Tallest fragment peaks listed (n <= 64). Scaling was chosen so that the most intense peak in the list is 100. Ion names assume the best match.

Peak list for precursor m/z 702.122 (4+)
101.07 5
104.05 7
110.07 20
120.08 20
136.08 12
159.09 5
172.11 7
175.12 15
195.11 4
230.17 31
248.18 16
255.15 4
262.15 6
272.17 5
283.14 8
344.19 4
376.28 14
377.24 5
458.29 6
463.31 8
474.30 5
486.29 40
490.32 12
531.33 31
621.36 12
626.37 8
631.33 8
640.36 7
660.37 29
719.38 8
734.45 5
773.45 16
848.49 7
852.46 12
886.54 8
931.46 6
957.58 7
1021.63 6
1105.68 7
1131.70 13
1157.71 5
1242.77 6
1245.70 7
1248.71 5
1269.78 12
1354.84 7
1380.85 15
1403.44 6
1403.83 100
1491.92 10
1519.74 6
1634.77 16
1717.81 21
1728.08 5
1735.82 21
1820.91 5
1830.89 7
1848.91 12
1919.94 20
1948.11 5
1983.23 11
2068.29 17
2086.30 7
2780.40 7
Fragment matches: 101.07: Q immonium, 110.07: H immonium, 172.11: y3-H2O^2, 175.12: y1, 230.17: whole tag, 262.15: y2, 283.14: internal PGQ, 344.19: y3-NH3, 458.29: a3, 474.30: y4, 486.29: b3, 531.33: y5, 640.36: b5, 660.37: y6, 773.45: y7, 886.54: y8, 957.58: y9, 1519.74: b15, 1634.77: b16, 1717.81: b17-H2O, 1735.82: b17, 1820.91: a18, 1830.89: b18-H2O, 1848.91: b18, 1919.94: b19
Best hit: [+229.1629]-QGAPGQGGGGGLSHEDTLALLEGLVSR, 99%
Modifications: a TMT 6/10/11-plex tag on the N-terminus | Molecular formula: C116[13C]4H198N35[15N]O41 | Backbone bonds with an ion: 13 of 26 | Precursor neutral mass: 2804.459 Da | Order not fixed by the main ion series: Q1-A3, P4-G5, Q6-E15, L24-V25

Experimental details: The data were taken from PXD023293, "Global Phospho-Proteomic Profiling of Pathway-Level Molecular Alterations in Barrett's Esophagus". The sample is from Homo sapiens. Recorded for this sample: material: esophageal biopsy; multiplexed: Barrett's esophagus, paired adjacent normal and non-Barrett's control biopsies. Enzymatic digestion was performed using trypsin. MS/MS acquired on Q Exactive HF-X. Fragments with a clear isotope pattern were recalculated as singly charged ions.